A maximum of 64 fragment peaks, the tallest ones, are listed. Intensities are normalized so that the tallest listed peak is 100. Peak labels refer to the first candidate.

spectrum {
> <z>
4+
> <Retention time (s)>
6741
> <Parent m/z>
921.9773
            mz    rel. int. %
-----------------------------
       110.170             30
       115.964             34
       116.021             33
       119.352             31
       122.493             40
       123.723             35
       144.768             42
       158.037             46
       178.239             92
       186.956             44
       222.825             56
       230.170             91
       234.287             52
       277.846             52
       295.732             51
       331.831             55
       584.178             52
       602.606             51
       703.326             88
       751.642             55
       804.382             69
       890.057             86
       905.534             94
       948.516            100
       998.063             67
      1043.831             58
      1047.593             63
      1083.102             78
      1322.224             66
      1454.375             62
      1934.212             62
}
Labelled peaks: y8 (905.534) | y14(2+) (948.516) | y15(2+) (998.063) | y16(2+) (1047.593) | y17(2+) (1083.102) | b4 (703.326) | intact tag (230.170)
What it could be: {"[TMT6plex]-C[Carbamidomethyl]PTDELSLTNC[Carbamidomethyl]AVVNEK[TMT6plex]DFQPGQHVIVR": 0.60, "something unlisted": 0.40}
Observed mass: 3683.880 Da

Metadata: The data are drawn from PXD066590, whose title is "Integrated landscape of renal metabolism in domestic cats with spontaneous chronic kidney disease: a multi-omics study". Organism of origin: Felis catus. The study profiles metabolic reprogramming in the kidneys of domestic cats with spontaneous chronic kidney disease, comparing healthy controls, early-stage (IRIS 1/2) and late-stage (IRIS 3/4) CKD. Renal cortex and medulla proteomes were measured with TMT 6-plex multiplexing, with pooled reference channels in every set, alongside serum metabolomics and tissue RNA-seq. The protease used was trypsin. MS/MS acquired on Orbitrap Fusion Lumos.